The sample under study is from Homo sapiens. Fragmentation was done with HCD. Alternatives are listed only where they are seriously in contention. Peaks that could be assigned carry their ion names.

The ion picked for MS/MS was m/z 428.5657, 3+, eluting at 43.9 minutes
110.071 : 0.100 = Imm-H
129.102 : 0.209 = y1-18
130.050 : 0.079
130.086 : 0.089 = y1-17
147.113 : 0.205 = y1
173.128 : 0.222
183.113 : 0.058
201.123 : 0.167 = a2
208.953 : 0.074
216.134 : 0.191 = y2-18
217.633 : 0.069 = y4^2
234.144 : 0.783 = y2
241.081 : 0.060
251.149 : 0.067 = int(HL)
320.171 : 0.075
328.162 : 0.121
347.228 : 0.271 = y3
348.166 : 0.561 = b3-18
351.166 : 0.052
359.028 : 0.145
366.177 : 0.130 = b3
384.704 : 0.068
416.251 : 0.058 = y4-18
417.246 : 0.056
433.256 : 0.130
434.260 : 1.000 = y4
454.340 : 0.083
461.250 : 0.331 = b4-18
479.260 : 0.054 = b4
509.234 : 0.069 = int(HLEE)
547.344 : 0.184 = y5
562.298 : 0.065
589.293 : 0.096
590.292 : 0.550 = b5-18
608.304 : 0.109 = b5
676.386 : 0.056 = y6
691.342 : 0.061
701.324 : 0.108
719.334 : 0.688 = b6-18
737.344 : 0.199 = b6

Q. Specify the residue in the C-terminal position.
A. Lysine (K).

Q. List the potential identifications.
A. EVHLEELSLSK
Chance of being right: 0.99

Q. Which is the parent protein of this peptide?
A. Lymphocyte-specific protein 1 (LSP1, P33241), residues 132 to 142.

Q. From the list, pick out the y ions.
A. y1, y2, y3, y4, y5 and y6.

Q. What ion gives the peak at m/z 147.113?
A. Ion: y1. m/z: 147.113. Corresponds to the last residue (K), charge 1+.

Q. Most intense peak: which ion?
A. The peak at m/z 434.260 is y4: the last 4 residues (SLSK), charge 1+.